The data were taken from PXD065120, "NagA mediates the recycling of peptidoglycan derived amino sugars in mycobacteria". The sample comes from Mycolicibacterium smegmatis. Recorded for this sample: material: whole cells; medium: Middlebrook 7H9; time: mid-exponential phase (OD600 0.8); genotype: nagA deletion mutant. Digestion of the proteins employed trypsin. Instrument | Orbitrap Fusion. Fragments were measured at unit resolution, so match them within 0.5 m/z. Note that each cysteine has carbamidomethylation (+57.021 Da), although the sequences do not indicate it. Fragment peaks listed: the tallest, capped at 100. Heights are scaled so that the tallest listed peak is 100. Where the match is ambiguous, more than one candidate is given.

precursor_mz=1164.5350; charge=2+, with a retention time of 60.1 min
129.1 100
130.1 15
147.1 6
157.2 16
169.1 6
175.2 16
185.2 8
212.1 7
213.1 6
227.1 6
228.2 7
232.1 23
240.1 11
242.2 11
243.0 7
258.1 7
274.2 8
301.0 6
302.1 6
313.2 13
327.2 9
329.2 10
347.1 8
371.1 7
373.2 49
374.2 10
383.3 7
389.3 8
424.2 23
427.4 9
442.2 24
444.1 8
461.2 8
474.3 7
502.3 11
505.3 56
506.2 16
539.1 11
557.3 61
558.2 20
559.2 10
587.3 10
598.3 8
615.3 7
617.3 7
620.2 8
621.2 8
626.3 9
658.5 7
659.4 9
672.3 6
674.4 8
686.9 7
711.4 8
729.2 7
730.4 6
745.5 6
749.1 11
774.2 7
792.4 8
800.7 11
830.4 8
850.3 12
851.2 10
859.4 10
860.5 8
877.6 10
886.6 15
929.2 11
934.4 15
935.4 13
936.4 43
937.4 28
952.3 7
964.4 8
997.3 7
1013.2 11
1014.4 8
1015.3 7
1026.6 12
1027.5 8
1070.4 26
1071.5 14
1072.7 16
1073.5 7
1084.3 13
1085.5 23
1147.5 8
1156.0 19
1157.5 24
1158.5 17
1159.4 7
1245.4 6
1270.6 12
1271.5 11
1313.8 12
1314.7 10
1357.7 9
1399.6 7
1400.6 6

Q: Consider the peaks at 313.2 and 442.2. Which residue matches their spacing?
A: They sit 129.0 apart, and that matches glutamate (E) (residue mass 129.0).

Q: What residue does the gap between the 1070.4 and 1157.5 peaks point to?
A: The residue matching the gap of 87.1 is serine (S), residue mass 87.0.

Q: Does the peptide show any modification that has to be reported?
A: None.

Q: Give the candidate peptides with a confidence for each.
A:
1. ALKEDPGFAEISGYTEDSGEGR	99%

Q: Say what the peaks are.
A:
a2+	157.2
y1+	175.2
b2+	185.2
y2+	232.1
b3+	313.2
b4-H2O+	424.2
b4+	442.2
y5+	505.3
y5+ isotope	506.2
b5+	557.3
b5+ isotope	558.2
y6+	620.2
a6+	626.3
b7+	711.4
a8+	830.4
y8+	850.3
y17++	886.6
y10+	1070.4
y10+ isotope	1071.5
y20++	1072.7
y11+	1157.5
y11+ isotope	1158.5
y12+	1270.6
y12+ isotope	1271.5
y13+	1399.6
y13+ isotope	1400.6

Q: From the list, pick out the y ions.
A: y1, y2, y5, y6, y8, y10, y11, y12, y13, y17 and y20.

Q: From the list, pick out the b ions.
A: b2, b3, b4, b5 and b7.